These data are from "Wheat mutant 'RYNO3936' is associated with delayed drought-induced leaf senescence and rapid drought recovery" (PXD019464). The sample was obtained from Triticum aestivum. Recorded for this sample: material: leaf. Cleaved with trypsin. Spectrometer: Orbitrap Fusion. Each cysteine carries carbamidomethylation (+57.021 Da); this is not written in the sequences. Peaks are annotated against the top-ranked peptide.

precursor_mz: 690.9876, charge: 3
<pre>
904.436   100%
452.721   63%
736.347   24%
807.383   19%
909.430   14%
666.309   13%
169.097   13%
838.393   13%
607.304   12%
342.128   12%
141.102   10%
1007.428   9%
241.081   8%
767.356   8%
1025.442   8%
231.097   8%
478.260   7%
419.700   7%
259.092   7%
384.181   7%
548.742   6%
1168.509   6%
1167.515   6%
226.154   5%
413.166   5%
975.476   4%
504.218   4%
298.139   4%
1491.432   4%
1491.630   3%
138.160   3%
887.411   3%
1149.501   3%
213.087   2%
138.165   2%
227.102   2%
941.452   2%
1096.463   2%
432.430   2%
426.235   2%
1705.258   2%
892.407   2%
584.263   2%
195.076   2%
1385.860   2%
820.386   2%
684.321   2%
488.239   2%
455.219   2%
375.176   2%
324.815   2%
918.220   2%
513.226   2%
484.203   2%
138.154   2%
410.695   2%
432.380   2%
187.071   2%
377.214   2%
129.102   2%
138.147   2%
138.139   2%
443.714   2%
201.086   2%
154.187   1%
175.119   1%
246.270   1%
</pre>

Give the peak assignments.
175.119  y1 +R
377.214  y3 +TT
478.260  y4 +T
607.304  y5 +E
736.347  y6 +E
807.383  y7 +A
904.436  y8 +P
452.721  y8^2
975.476  y9 +A
488.239  y9^2
259.092  b2 +EE
684.321  b6
1025.442  b9 +PED
513.226  b9^2
548.742  b10^2 +A
1167.515  b11 +A
584.263  b11^2
887.411  y8-NH3
443.714  y8-H2O^2
241.081  b2-H2O
666.309  b6-H2O
892.407  b8-H2O
1007.428  b9-H2O
504.218  b9-H2O^2
1149.501  b11-H2O
231.097  a2
141.102  AP-CO internal
169.097  AP internal
187.071  DA internal
201.086  AE internal
226.154  PK internal
227.102  EP internal
298.139  AEP internal
342.128  PED internal
413.166  PEDA internal
426.235  EPKA internal
484.203  PEDAA internal
1168.509  b11 isotope

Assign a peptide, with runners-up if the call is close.
EEPKAEPEDAAPAEETTTR
Reliability: 0.99